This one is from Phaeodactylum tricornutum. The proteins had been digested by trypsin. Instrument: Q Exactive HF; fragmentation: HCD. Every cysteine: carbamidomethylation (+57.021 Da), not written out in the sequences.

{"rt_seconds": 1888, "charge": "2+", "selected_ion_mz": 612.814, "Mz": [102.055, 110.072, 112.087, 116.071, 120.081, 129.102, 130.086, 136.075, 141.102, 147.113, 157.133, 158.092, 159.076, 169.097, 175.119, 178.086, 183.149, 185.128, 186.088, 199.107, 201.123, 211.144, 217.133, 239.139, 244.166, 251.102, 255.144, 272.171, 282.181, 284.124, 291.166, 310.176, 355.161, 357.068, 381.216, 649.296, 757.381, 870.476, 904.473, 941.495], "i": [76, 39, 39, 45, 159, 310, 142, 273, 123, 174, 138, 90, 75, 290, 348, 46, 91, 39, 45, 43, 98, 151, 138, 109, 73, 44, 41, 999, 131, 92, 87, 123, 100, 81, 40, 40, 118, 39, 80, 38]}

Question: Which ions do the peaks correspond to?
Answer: 175.119: y1+ | 272.171: y2+ | 757.381: y6+ | 941.495: y8+ | 284.124: b3+ | 355.161: b4+ | 158.092: y1-NH3+ | 255.144: y2-NH3+ | 159.076: a2+ | 282.181: internal-PAI | 102.055: immonium E | 112.087: immonium R-NH3

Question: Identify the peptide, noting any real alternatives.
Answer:
#1 DAPAIIQEDPR: 99%

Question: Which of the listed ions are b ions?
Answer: b3 and b4.

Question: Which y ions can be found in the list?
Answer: y1, y2, y6 and y8.

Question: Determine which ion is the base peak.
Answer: Ion: y2+. m/z: 272.171. Corresponds to the last 2 residues (PR), charge 1+.